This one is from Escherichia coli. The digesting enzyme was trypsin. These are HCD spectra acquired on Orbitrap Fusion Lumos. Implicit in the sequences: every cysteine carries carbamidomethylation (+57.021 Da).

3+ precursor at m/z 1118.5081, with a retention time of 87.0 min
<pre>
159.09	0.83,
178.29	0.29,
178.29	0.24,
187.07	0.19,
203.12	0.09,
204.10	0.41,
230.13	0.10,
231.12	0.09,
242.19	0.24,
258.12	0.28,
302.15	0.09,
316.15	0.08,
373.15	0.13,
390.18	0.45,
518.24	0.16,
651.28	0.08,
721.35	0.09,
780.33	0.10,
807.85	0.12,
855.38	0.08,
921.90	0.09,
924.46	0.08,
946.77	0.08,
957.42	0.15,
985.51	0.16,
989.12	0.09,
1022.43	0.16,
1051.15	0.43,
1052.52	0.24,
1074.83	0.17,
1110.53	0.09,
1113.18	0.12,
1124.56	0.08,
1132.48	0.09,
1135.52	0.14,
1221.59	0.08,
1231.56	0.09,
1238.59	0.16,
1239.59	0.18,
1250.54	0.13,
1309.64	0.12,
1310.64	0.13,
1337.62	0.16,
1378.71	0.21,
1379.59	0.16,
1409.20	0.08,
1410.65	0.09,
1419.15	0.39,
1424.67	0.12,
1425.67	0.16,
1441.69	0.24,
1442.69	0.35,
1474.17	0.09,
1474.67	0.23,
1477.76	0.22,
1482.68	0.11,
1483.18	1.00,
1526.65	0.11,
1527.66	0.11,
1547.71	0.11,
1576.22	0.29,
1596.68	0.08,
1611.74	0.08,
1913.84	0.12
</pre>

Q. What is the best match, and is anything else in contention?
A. VMAADYENQLDEFSLDAPIVAHENYQWAN
Probability correct: 99%

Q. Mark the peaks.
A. immonium W 159.09, y2-NH3 187.07, a2 203.12, y2 204.10, b2 231.12, b3 302.15, int(SLD) 316.15, y3-NH3 373.15, y3 390.18, y4 518.24, b6 651.28, y12²⁺ 721.35, b7 780.33, b9 1022.43, y9 1132.48, b10 1135.52, y10 1231.56, b11 1250.54, b12 1379.59, y12-NH3 1424.67, y12-NH3 M+1 1425.67, y12 1441.69, y12 M+1 1442.69, b26-NH3²⁺ 1474.17, b26-NH3²⁺ M+1 1474.67, b26²⁺ 1482.68, b13 1526.65, b13 M+1 1527.66